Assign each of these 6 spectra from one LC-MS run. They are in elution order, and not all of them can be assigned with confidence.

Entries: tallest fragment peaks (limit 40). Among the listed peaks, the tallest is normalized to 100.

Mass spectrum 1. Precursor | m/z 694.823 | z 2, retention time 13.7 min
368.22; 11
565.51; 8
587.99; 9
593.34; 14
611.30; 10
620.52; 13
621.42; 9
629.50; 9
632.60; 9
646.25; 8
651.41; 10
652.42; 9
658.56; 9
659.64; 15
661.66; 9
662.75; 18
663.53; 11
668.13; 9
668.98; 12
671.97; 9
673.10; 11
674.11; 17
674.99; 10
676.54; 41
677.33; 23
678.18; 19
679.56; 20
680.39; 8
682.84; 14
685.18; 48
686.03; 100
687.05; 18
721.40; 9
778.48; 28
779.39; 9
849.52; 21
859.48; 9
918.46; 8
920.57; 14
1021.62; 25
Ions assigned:
620.52  y6
721.40  y7 +T
778.48  y8 +G
849.52  y9 +A
920.57  y10 +A
1021.62  y11 +T
368.22  b3 +M(+15.99)GY
611.30  b6 +TAA
593.34  b6-H2O
686.03  precursor-H2O(2+)
779.39  y8 isotope
Peptide: M(+15.99)GYTAAGTSTN(+0.98)GLK
Chance of being right: 90%
Not ruled out: nothing close
Protein match: N(4)-(Beta-N-acetylglucosaminyl)-L-asparaginase (AGA, A0A5F5PLI4); Protein's organism: Equus caballus; Precursor neutral mass: 1387.631 Da

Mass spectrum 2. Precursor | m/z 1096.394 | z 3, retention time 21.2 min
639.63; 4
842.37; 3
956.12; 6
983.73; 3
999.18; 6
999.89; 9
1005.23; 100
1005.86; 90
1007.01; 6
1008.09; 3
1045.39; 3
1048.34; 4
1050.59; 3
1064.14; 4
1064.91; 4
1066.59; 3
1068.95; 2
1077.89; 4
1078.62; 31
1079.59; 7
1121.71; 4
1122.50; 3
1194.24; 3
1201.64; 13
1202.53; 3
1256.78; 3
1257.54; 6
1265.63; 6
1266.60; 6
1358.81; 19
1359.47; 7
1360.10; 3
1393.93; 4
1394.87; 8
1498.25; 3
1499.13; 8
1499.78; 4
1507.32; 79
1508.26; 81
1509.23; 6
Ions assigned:
956.12  y16(2+)
1064.14  y18(2+) +SE
1121.71  y19(2+) +D
1201.64  y20(2+) +C(+57.02)
1265.63  y21(2+) +Q
1358.81  y22(2+) +W
1393.93  y23(2+) +A
1507.32  y25(2+) +PE
1045.39  b8
1359.47  b11-NH3
1005.23  b16(2+) or y25(3+)
Peptide: C(+57.02)IPEAWQC(+57.02)DSENDC(+57.02)EDNSDEDSSHC(+57.02)AR isolated at M+1
Chance of being right: 85%
Not ruled out: nothing close
Protein match: Low-density lipoprotein receptor-related protein 2 (LRP2, F6ZGI6); Protein's organism: Equus caballus; Precursor neutral mass: 3286.160 Da (M+1 peak)

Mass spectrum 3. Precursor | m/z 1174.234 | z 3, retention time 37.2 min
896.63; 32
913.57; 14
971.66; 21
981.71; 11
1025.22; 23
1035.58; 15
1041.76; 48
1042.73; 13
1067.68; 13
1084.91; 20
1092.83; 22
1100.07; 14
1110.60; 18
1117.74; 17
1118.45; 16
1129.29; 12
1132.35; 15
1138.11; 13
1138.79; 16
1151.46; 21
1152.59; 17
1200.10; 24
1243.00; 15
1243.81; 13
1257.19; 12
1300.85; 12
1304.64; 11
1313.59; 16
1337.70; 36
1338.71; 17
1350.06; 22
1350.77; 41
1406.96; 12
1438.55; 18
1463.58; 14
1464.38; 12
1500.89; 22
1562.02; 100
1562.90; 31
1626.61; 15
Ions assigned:
896.63  y8
1025.22  y9 +E
1337.70  y12 +PSQ
1438.55  y13 +T
1243.00  y23(2+)
1300.85  y24(2+) +D
1350.06  y25(2+) +V
1406.96  y26(2+) +I
1562.02  y29(2+) +PVN
1626.61  y30(2+) +E
1117.74  y31(3+) +V
1151.46  b11
1092.83  b21(2+)
1041.76  b20(2+) or y29(3+)
1463.58  y27(2+) or b15-H2O
1152.59  b11 isotope
1338.71  y12 isotope
Peptide: GLVEPVNIVDN(+0.98)GDGTHTVTYTPSQEGPYM(+15.99)VSVK
Chance of being right: 75%
Not ruled out: nothing close
Precursor neutral mass: 3519.680 Da

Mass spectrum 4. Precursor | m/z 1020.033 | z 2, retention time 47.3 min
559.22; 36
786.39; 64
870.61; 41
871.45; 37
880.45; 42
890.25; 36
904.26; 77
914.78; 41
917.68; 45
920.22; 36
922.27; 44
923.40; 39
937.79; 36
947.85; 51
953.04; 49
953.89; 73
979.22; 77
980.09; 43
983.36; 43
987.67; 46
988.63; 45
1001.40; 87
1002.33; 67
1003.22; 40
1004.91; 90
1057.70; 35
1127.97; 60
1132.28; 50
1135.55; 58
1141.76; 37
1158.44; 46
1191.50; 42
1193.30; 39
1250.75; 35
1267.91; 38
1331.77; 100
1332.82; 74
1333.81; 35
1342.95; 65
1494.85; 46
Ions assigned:
1331.77  y12
1494.85  y13 +Y
947.85  y17(2+)
917.68  b9
786.39  b8-H2O
1332.82  y12 isotope
Peptide: SGLASQYPLSNFALLTEAR isolated at M+1
Chance of being right: 30%
Not ruled out: nothing close
Precursor neutral mass: 2038.051 Da (M+1 peak)

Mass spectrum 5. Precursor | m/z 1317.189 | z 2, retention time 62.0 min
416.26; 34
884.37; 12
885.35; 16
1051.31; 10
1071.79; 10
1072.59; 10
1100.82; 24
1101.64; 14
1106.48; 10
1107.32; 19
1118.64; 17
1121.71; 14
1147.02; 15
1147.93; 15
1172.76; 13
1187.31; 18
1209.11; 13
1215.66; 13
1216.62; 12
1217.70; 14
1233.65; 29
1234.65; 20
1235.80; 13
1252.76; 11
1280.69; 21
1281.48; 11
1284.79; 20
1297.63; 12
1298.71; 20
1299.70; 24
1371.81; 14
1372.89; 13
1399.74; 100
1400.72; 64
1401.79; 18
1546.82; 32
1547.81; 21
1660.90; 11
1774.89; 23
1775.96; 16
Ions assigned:
416.26  y4
1118.64  y10
1399.74  y13 +PAL
1546.82  y14 +F
1774.89  y16 +DL
1233.65  b11
1401.79  b13 +PA
1215.66  b11-H2O
1234.65  b11 isotope
1400.72  y13 isotope
1547.81  y14 isotope
1775.96  y16 isotope
Peptide: LYGSPLNIDLFPALM(+15.99)VEDLVPGSR isolated at M+1
Chance of being right: 85%
Not ruled out: LYGSPLNIDLFPALMVEDLVP(+15.99)GSR isolated at M+1 5%
These differ only in where the modification sits.
Protein match: Lactoperoxidase (PXDN, A0A9L0TF86); Protein's organism: Equus caballus; Precursor neutral mass: 2632.363 Da (M+1 peak)

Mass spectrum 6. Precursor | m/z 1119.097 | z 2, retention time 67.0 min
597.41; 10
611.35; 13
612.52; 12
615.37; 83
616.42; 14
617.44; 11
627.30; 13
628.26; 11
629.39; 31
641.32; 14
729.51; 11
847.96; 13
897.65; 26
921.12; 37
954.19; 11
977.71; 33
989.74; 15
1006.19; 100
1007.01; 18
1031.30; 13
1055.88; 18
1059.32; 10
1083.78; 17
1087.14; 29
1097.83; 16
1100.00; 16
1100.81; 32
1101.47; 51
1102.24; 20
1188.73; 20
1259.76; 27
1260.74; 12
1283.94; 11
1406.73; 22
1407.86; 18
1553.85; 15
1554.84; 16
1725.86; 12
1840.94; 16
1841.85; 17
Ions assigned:
729.51  y7
1188.73  y11
1259.76  y12 +A
1406.73  y13 +F
1553.85  y14 +F
1725.86  y16 +GD
1840.94  y17 +N(+0.98)
921.12  y17(2+)
977.71  y18(2+) +I
1006.19  y19(2+) +G
597.41  y6-NH3
1260.74  y12 isotope
1407.86  y13 isotope
1554.84  y14 isotope
1841.85  y17 isotope
Peptide: IIGIN(+0.98)GDFFANM(+15.99)VVDAVLAIK
Chance of being right: 90%
Not ruled out: nothing close
Protein match: T-complex protein 1 subunit alpha (TCP1, A0A3Q2HLJ5); Protein's organism: Equus caballus; Precursor neutral mass: 2236.179 Da

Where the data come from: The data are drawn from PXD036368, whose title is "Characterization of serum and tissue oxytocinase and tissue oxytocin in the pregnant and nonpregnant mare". The material is from Equus caballus. For digestion, trypsin was used. Instrument = Orbitrap Fusion. MS2 resolution: low (0.5 m/z tolerance).